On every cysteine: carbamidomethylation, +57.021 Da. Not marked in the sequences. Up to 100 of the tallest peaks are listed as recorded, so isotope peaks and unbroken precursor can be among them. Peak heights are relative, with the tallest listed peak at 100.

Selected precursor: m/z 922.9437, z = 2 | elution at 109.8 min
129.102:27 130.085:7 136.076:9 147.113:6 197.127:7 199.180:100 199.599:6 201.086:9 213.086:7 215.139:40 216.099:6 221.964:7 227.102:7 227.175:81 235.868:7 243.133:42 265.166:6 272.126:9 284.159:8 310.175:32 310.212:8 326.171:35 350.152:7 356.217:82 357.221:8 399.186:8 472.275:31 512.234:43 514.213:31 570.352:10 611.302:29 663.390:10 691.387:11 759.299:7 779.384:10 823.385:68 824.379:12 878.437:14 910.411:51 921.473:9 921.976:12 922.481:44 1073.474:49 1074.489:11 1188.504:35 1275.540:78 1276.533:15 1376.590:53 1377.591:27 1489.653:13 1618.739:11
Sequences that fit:
  LLELTSDYSPDVSDYK: 0.99
Mods: none; Monoisotopic mass: 1843.8727 Da; Precursor mass error: +0.1 ppm; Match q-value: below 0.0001; Protein match: Coilin (Coil, Q5SU73); Protein positions: 478-493; Organism: Mus musculus; Neutral mass: 1843.873 Da; Residues the ladder does not order: P10-D11, S13-D14
Fragment ions: y1-H2O = 129.102; y1-NH3 = 130.085; imm(Y) = 136.076; y1 = 147.113; internal-LT-H2O = 197.127; a2 = 199.180; internal-PD = 213.086; internal-LT = 215.139; b2 = 227.175; internal-LE = 243.133; y2 = 310.175; b3 = 356.217; b3 isotope = 357.221; internal-SPDV = 399.186; y4 = 512.234; internal-PDVSD = 514.213; b5 = 570.352; y5 = 611.302; y7 = 823.385; y8 = 910.411; y9 = 1073.474; y10 = 1188.504; y11 = 1275.540; y11 isotope = 1276.533; y12 = 1376.590; y12 isotope = 1377.591; y13 = 1489.653

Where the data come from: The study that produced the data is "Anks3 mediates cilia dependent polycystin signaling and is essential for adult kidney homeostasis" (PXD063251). Material from Mus musculus was analysed. The sample: strain: Pkd1 flox/flox; Pax8rtTA; TetOCre; material: primary kidney cell culture; extract: anti-Anks3 immunoprecipitate, 75 kDa gel band. Protease: trypsin. The measurements were made on Q Exactive Plus.